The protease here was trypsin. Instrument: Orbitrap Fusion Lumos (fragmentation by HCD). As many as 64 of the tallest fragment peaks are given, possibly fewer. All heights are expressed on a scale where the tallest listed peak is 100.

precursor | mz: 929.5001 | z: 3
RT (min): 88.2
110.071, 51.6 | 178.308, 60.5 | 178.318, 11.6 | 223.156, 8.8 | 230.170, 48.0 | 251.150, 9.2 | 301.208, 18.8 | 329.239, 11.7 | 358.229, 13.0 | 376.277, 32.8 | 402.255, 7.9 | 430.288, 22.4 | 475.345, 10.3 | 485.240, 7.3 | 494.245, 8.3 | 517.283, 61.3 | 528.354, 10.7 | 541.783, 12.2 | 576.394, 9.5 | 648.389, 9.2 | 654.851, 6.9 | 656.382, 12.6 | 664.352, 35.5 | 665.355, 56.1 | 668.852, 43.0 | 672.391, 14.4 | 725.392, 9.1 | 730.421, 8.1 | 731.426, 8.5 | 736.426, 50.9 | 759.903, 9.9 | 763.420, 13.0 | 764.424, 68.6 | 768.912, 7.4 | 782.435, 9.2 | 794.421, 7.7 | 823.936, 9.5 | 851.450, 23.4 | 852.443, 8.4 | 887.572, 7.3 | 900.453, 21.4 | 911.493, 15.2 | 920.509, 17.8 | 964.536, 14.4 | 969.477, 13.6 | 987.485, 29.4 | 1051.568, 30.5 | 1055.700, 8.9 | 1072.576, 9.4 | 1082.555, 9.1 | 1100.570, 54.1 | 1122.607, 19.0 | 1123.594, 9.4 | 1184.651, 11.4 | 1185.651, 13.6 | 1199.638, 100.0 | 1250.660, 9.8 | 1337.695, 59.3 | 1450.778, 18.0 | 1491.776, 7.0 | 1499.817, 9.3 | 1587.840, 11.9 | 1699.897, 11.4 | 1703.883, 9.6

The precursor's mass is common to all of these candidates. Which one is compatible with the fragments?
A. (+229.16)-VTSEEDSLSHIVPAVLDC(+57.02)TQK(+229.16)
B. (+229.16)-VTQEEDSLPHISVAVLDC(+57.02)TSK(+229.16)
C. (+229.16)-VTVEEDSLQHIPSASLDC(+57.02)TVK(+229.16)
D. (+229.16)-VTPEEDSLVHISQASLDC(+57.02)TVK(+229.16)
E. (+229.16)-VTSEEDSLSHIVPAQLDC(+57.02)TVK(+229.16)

(+229.16)-VTPEEDSLVHISQASLDC(+57.02)TVK(+229.16), listed as D.

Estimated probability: 90%
What each peak is: y1+ = 376.277, y2+ = 475.345, y3+ = 576.394, y4+ = 736.426, y5+ = 851.450, y6+ = 964.536, y7+ = 1051.568, y8+ = 1122.607, y9+ = 1250.660, y10+ = 1337.695, y11+ = 1450.778, y12+ = 1587.840, y12++ = 794.421, b1+ = 329.239, b2+ = 430.288, b4+ = 656.382, b6+ = 900.453, b7+ = 987.485, b8+ = 1100.570, b9+ = 1199.638, b10++ = 668.852, b11++ = 725.392, b12++ = 768.912, y7-H2O++ = 517.283, b7-H2O+ = 969.477, b8-H2O+ = 1082.555, b12-H2O++ = 759.903, b13-H2O++ = 823.936, a8+ = 1072.576, int. HI-CO = 223.156, int. HI = 251.150, imm(H) = 110.071, cleaved tag = 230.170